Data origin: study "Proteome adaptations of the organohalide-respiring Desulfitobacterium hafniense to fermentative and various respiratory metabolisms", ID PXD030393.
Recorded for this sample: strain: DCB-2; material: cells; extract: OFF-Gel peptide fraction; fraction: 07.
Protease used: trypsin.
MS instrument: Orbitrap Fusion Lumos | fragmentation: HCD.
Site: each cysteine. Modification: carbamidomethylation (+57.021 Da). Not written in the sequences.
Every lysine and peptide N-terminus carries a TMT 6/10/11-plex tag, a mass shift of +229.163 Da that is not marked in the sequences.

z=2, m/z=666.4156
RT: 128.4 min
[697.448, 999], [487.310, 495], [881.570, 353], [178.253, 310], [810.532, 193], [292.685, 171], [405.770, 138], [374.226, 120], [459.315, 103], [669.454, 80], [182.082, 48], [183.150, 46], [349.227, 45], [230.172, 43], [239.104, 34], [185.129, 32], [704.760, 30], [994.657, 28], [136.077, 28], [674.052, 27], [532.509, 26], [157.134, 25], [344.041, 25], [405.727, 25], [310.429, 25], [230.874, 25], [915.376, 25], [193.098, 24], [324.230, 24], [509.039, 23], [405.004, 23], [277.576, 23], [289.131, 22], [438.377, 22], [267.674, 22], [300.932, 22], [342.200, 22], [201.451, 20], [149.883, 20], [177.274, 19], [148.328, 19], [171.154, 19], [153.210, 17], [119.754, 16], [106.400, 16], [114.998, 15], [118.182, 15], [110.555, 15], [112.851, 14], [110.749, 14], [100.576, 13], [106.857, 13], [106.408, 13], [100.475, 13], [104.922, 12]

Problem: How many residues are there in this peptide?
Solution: It has 11 residues.

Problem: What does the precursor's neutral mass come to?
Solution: Taking the proton mass 1.00728 off the m/z and then multiplying by 2 gives 1330.817 Da.

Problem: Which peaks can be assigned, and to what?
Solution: 136.077 is Y immonium, 157.134 is int IA-CO, 182.082 is y1, 185.129 is int IA, 230.172 is cleaved tag, 239.104 is y2, 324.230 is int IPL, 374.226 is b2, 459.315 is a3, 487.310 is b3, 669.454 is a5, 697.448 is b5, 810.532 is b6, 881.570 is b7, 994.657 is b8

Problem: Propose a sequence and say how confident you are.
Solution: SGIPLIALVGY, 0.99

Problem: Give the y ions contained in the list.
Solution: y1 and y2.

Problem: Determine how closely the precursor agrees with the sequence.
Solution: The theoretical value, m/z 666.4104, yields a relative error of +7.7 ppm.